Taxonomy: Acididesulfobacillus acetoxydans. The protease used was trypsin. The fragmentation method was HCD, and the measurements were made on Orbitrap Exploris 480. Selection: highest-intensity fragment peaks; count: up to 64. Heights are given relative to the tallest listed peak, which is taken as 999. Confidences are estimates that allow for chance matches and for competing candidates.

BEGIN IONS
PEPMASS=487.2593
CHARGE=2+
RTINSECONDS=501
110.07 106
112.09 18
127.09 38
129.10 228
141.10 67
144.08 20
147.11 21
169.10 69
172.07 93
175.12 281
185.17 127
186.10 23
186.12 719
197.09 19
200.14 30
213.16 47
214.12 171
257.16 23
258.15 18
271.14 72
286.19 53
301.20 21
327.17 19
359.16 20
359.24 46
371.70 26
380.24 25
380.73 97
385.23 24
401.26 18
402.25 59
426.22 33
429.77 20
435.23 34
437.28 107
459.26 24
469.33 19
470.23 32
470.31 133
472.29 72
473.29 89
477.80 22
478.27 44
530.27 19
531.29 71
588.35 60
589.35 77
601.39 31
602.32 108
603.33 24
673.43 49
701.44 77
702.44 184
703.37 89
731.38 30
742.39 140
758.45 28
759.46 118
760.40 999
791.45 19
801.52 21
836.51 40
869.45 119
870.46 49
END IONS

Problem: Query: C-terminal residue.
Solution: R, that is, arginine.

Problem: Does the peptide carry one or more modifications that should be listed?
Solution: No.

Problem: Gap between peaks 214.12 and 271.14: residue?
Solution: The gap amounts to 57.02; the matching residue is glycine (G) at residue mass 57.02.

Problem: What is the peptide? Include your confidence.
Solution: NVGTAEINR 99%

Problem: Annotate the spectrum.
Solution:
- y1, 175.12
- y3, 402.25
- y4, 531.29
- y5, 602.32
- y6, 703.37
- y7, 760.40
- b2, 214.12
- b3, 271.14
- y7-H2O, 742.39
- y7-H2O++, 371.70
- b2-NH3, 197.09
- a2, 186.12
- internal-VGT, 258.15
- internal-GTAE, 359.16
- imm. R-NH3, 112.09

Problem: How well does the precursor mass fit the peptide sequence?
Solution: The m/z should be 487.2567 in theory, so the error is +5.3 ppm.

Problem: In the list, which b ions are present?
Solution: b2 and b3.